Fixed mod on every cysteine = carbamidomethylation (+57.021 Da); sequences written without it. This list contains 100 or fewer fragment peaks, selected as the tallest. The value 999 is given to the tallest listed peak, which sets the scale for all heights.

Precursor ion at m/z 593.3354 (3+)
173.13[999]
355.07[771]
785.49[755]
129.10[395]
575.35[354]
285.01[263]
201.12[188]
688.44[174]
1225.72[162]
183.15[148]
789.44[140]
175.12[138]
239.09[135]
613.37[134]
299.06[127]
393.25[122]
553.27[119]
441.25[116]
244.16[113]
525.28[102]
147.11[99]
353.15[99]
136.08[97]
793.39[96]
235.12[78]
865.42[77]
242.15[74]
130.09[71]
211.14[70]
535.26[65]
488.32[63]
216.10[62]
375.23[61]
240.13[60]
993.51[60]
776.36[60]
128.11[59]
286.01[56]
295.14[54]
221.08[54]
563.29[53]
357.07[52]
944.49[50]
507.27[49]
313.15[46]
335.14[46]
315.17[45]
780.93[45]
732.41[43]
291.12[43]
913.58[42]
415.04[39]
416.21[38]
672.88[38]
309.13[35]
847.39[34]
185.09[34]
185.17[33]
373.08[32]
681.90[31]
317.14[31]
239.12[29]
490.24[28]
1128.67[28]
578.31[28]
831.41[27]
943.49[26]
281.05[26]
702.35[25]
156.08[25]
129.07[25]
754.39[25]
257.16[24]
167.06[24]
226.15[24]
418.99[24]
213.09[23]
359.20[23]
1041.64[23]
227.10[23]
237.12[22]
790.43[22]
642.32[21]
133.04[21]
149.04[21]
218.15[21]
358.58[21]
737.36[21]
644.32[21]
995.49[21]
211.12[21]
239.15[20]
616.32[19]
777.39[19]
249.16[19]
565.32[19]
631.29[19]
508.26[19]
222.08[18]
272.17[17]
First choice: SINTHPSQKPLSITVR (firm, 99%)
Modifications: none
Formula: C77H132N24O24
Monoisotopic mass: 1776.9846 Da
Bonds covered: 13 of 15
Protein: Complement C3 (C3, P01024)
Position in protein: 410-425
Neutral mass: 1776.984 Da
Specificity: one end was not made by the enzyme
Matched peaks: a2 173.13; y7 785.49; y5 575.35; b2 201.12; y6 688.44; y11 1225.72; internal-PL-CO 183.15; y14++ 789.44; y1 175.12; y11++ 613.37; y7++ 393.25; b5 553.27; internal-PSQK 441.25; a5 525.28; internal-HP 235.12; b8 865.42; internal-PL 211.14; b5-H2O 535.26; y4 488.32; internal-NT 216.10; y3 375.23; b9 993.51; internal-PSQ-H2O 295.14; internal-PSQ 313.15; b3 315.17; y14-NH3++ 780.93; y13++ 732.41; y8 913.58; b4 416.21; y12-H2O++ 672.88; b8-H2O 847.39; internal-PS 185.09; y12++ 681.90; y10 1128.67; y2-NH3 257.16; internal-KP 226.15; y9 1041.64; b7 737.36

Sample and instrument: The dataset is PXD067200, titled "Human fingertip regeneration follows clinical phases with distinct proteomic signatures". The sample was prepared from Homo sapiens. Human fingertip amputations were treated with a silicone finger cap with a reservoir from which wound fluid was collected at regular intervals during regeneration. Wound fluid proteomes were profiled by gel-based LC-MS/MS to characterize four clinically defined regeneration phases (coagulation, hypergranulation, proliferation, epithelialization). Each wound fluid sample was separated on a gel and cut into several regions that were measured separately. Sample conditions: material: wound fluid; clinical group: fingertip amputation wound; treatment: silicone finger cap. Enzyme used for proteolysis: trypsin. These spectra were measured on Q Exactive HF.